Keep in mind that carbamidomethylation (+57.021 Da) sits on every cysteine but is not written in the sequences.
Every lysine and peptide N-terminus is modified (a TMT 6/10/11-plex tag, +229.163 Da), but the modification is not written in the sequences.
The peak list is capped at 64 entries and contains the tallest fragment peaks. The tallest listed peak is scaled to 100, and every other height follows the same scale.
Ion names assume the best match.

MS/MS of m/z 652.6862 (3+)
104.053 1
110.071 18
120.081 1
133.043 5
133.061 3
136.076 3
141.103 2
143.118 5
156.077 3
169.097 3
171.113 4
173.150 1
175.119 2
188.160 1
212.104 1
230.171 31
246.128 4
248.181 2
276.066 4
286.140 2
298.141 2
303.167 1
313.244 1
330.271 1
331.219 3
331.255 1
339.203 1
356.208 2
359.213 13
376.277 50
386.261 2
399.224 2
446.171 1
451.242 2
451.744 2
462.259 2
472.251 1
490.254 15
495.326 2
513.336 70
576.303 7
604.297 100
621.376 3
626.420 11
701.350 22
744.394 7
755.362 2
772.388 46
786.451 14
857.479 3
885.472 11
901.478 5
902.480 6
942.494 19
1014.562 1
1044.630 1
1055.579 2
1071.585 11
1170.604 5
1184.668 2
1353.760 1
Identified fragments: 104.053 imm(M), 110.071 imm(H), 133.043 imm(C(cam)), 141.103 internal-PA-CO, 143.118 internal-LG-CO, 169.097 internal-PA, 171.113 internal-LG, 212.104 internal-NP, 230.171 cleaved tag, 276.066 internal-DC, 286.140 internal-GID, 331.219 a1, 339.203 internal-PALG, 359.213 b1, 376.277 y1, 399.224 internal-LGID, 446.171 internal-GIDC, 451.242 y5^2, 462.259 a2, 490.254 b2, 495.326 y2-H2O, 513.336 y2, 576.303 a3, 604.297 b3, 626.420 y3, 701.350 b4, 744.394 a5, 755.362 b5-NH3, 772.388 b5, 786.451 y4, 857.479 a6, 885.472 b6, 901.478 y5, 942.494 b7, 1014.562 y6, 1055.579 b8, 1071.585 y7, 1170.604 b9, 1184.668 y8
Interpretation: EMNPALGIDCLHK
Confidence: high, 99%
PTMs: only the fixed ones; Molecular formula: C79[13C]8H144N20[15N]2O24S2; Calculated mass: 1955.0374 Da; Precursor error: -0.3 ppm; Backbone bonds with an ion: 12 of 12; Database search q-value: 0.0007; Taxon: Homo sapiens; Order not fixed by the main ion series: none

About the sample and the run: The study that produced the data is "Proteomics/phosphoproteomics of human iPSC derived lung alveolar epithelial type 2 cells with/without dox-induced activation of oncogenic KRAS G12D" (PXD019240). The sample originates from Homo sapiens. Conditions of this sample: strain: iPSC line with NKX2-1 GFP and SFTPC tdTomato reporters; material: iPSC-derived alveolar epithelial type 2 cells; genotype: doxycycline-inducible KRAS G12D in AAVS1; extract: whole proteome; tmt mix: doxycycline vs vehicle. Protease for the digest: trypsin. These spectra were measured on Q Exactive HF-X. Fragment m/z values are singly charged equivalents where a charge could be assigned, and as recorded otherwise.